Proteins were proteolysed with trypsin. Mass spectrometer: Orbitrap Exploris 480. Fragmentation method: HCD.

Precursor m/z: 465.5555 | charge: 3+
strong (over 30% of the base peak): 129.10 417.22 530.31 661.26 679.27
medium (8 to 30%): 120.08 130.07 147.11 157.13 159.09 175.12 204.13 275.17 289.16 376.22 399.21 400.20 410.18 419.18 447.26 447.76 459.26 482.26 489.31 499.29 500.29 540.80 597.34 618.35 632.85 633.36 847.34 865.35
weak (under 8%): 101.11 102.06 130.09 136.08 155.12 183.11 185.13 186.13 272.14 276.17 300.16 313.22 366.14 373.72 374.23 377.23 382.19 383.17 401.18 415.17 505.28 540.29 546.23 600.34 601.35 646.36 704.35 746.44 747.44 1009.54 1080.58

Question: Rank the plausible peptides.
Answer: EYRDDWIQNR - very high, 99%

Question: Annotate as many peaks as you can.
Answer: a1 (102.06) | Imm-Y (136.08) | Imm-W (159.09) | y1 (175.12) | y2-NH3 (272.14) | y2 (289.16) | y3-H2O (399.21) | y3-NH3 (400.20) | y3 (417.22) | y4 (530.31) | b4-H2O (546.23) | b5-H2O (661.26) | b5 (679.27) | b6-H2O (847.34) | b6 (865.35)
Probable co-eluting peptide: KAIADFKELTAGK, 3+, precursor 464.60. Ions: y1 (147.11) | y2 (204.13) | y3 (275.17) | b3 (313.22) | y4 (376.22) | y5 (489.31) | b5 (499.29) | y6 (618.35) | b6 (646.36) | y7 (746.44)